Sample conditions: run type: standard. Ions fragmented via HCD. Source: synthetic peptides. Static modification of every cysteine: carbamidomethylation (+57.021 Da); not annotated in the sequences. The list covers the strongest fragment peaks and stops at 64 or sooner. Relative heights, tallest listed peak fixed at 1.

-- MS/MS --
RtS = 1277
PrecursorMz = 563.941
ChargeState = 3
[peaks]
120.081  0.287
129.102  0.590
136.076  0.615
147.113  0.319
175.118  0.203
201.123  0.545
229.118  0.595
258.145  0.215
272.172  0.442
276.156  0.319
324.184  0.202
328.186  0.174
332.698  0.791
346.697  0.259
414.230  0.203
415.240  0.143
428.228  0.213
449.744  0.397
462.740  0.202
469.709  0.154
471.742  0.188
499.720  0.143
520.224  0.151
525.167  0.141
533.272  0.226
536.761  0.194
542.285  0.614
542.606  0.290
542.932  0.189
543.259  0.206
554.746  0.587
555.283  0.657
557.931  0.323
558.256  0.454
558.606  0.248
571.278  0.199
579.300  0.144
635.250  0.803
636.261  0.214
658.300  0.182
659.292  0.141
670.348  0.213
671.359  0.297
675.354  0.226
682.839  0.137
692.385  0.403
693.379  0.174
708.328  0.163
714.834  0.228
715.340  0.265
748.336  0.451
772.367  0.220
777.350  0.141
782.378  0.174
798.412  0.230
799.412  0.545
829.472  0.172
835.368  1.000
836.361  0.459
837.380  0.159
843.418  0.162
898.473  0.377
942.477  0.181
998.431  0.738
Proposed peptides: {"KHQQGIYSIDEDEK": 0.99}
Modifications: none; Molecular formula: C72H112N20O27; Monoisotopic mass: 1688.8006 Da; Intensity explained: 37%; Bonds covered: 8 of 13; Measured neutral mass: 1688.801 Da; Order not fixed by the main ion series: K1-G5, E11-D12
Ion assignments: 129.102 [y1-H2O], 136.076 [Imm-Y], 147.113 [y1], 258.145 [y2-H2O], 276.156 [y2], 346.697 [b6 2+], 428.228 [b7 2+], 462.740 [b8-H2O 2+], 471.742 [b8 2+], 499.720 [y8 2+], 520.224 [y4], 557.931 [precursor-H2O 3+], 579.300 [b5], 635.250 [y5], 675.354 [b6-NH3], 692.385 [b6], 748.336 [y6], 835.368 [y7], 942.477 [b8], 998.431 [y8]